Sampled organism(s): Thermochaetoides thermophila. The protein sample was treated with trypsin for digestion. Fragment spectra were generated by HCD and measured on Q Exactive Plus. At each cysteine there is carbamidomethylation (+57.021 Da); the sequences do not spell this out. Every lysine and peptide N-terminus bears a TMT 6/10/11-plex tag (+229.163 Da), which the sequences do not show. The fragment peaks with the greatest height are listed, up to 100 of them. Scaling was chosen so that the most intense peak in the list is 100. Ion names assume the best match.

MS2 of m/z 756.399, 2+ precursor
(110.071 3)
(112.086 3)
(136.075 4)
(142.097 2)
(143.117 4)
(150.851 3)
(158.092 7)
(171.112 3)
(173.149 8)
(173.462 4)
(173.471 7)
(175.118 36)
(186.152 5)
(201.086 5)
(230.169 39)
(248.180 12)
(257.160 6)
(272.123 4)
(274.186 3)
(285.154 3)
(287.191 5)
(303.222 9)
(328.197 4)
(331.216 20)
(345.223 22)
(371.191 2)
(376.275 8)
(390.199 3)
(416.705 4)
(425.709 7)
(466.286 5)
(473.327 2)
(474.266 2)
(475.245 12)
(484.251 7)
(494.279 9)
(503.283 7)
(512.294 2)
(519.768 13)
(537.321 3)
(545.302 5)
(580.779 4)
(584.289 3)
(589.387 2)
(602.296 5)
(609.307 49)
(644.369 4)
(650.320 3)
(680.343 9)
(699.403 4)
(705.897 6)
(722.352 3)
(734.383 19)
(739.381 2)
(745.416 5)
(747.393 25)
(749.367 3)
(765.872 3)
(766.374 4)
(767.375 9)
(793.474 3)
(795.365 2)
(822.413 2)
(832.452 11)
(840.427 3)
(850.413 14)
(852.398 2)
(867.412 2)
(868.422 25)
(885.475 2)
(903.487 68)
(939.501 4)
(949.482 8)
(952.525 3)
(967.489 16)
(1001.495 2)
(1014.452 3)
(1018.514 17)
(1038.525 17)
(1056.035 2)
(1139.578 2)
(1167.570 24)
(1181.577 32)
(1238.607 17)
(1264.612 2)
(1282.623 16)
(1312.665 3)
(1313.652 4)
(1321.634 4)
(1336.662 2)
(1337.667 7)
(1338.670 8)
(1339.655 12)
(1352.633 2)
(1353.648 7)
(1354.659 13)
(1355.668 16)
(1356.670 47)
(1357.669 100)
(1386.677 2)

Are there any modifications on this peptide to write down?
No modification to report.

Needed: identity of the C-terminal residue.
R = arginine.

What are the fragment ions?
175.118 (y1+ +R); 274.186 (y2+ +V); 345.223 (y3+ +A); 474.266 (y4+ +E); 545.302 (y5+ +A); 644.369 (y6+ +V); 745.416 (y7+ +T); 832.452 (y8+ +S); 903.487 (y9+ +A); 1018.514 (y10+ +D); 1181.577 (y11+ +Y); 331.216 (b1+ +T); 494.279 (b2+ +Y); 609.307 (b3+ +D); 680.343 (b4+ +A); 767.375 (b5+ +S); 868.422 (b6+ +T); 967.489 (b7+ +V); 1038.525 (b8+ +A); 1167.570 (b9+ +E); 1238.607 (b10+ +A); 1337.667 (b11+ +V); 158.092 (y1-NH3+); 257.160 (y2-NH3+); 328.197 (y3-NH3+); 885.475 (y9-H2O+); 1001.495 (y10-NH3+); 749.367 (b5-H2O+); 850.413 (b6-H2O+); 949.482 (b7-H2O+); 303.222 (a1+); 466.286 (a2+); 739.381 (a5+); 840.427 (a6+); 939.501 (a7+); 1139.578 (a9+); 747.393 (precursor-H2O++); 143.117 (int. VA-CO); 171.112 (int. VA); 201.086 (int. AE); 272.123 (int. AEA); 371.191 (int. VAEA); 112.086 (imm R-NH3); 136.075 (imm Y); 230.169 (tag ion); 1338.670 (b11+ isotope)

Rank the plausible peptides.
TYDASTVAEAVR (prob. 0.99)

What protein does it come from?
von Willebrand domain-containing protein (CTHT_0003900, G0RZR5, Chaetomium thermophilum), residues 350 to 361.